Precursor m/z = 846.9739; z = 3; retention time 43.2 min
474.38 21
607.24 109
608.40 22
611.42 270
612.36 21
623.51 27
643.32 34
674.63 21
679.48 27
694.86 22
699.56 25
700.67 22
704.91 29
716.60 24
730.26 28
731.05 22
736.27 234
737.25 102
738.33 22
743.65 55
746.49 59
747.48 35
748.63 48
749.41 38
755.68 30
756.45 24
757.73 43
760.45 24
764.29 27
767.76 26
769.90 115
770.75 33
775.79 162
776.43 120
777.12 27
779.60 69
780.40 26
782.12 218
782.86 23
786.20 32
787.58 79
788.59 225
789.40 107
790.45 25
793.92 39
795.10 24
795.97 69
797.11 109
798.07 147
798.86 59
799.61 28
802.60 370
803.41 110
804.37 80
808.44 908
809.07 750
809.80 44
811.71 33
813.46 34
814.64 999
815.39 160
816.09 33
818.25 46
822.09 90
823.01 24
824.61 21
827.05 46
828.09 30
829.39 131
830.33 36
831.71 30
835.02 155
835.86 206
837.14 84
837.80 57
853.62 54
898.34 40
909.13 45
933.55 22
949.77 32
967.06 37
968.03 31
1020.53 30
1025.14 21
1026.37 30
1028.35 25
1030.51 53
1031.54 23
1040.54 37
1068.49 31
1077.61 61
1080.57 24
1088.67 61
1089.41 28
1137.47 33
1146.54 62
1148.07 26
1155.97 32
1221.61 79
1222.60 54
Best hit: NDGVKESS(ph)ES(ph)TNT(ph)TIEDEDTK [0.15]; NDGVKES(ph)SES(ph)TNT(ph)TIEDEDTK [0.10]; NDGVKESS(ph)ES(ph)TNTT(ph)IEDEDTK [0.10]; NDGVKES(ph)SES(ph)TNTT(ph)IEDEDTK [0.10]
Precursor neutral mass: 2537.900 Da
Peaks accounted for for the first candidate: 607.24 [y5] | 736.27 [y6] | 822.09 [y13^2+] | 809.07 [y20^3+] | 643.32 [b6] | 730.26 [b7] | 1026.37 [b9] | 797.11 [b14-H3PO4^2+] | 1148.07 [b20-H3PO4^2+] | 814.64 [prec-H3PO4^3+] | 608.40 [y5 iso1] | 737.25 [y6 iso1]

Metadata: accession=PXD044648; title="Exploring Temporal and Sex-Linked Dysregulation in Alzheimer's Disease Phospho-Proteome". Sample organism: Mus musculus. Sample conditions: material: hippocampus; time: 9 months of age; extract: TiO2-enriched phosphopeptides. Peptides were generated by digestion with trypsin. Instrument and fragmentation method: LTQ Orbitrap Elite, CID. Fragments were measured at unit resolution, so match them within 0.5 m/z.